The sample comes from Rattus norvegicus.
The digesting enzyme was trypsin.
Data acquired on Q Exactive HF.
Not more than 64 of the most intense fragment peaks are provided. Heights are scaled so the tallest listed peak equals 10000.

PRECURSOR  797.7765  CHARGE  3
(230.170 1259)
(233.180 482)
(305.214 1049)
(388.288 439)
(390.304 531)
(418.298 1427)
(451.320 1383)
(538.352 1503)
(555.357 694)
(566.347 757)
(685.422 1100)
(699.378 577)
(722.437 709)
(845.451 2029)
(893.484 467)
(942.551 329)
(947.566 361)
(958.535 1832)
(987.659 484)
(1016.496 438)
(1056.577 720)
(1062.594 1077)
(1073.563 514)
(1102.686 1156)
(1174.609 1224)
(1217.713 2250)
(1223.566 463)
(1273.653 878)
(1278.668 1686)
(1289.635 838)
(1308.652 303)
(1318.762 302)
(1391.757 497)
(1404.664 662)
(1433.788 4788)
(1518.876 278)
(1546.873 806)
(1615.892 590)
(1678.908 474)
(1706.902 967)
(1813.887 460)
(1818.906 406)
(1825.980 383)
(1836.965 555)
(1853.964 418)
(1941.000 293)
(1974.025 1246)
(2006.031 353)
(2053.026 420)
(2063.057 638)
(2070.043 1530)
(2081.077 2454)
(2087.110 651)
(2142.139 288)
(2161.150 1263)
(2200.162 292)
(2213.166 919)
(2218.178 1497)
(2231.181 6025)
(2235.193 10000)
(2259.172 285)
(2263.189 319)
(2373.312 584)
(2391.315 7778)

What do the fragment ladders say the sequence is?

A precursor at m/z 797.7765 with charge 3+ means a neutral mass of 2390.308 Da.

Beginning at water plus a proton (19.018), read the y ions from the C-terminus:
y1 451.320: +432.302 = K(+304.21)
y2 538.352: +87.032 = S
y3 685.422: +147.070 = F
y4 845.451: +160.029 = C(+57.02)
y5 958.535: +113.084 = L/I
y6 1073.563: +115.028 = D
y7 1174.609: +101.046 = T
y8 1289.635: +115.026 = D
y9 1404.664: +115.029 = D
y10 1836.965: +432.301 = K(+304.21)
y11 1974.025: +137.060 = H
Whole peptide (MH+) minus the last y ion: 417.29 = L/I with the terminal +304.21

With a proton (1.007) as the starting point, the b ladder from the N-terminus reads:
b1 418.298: +417.291 = L/I with the terminal +304.21
b2 555.357: +137.059 = H
b3 987.659: +432.302 = K(+304.21)
b4 1102.686: +115.027 = D
b5 1217.713: +115.027 = D
b6 1318.762: +101.049 = T
b7 1433.788: +115.026 = D
b8 1546.873: +113.085 = L/I
b9 1706.902: +160.029 = C(+57.02)
b10 1853.964: +147.062 = F
b11 1941.000: +87.036 = S
Last b ion to MH+ minus water: 432.30 = K(+304.21)

Result: (+304.21)-LHK(+304.21)DDTDIC(+57.02)FSK(+304.21), 2390.309 Da (calculated). The mass differences alone cannot distinguish L from I.

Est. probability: 0.99
Annotated peaks: 2391.315: prec+, 1433.788: b(7)+, 1217.713: b(5)+, 845.451: y(4)+, 958.535: y(5)+, 538.352: y(2)+, 418.298: b(1)+, 451.320: y(1)+, 1974.025: y(11)+, 1174.609: y(7)+, 1102.686: b(4)+, 685.422: y(3)+, 305.214: whole tag, 1706.902: b(9)+, 1289.635: y(8)+, 1546.873: b(8)+, 555.357: b(2)+, 1404.664: y(9)+, 1836.965: y(10)+, 390.304: a(1)+, 1073.563: y(6)+, 987.659: b(3)+, 1678.908: a(9)+, 1853.964: b(10)+, 1825.980: a(10)+, 1318.762: b(6)+, 1941.000: b(11)+, 1518.876: a(8)+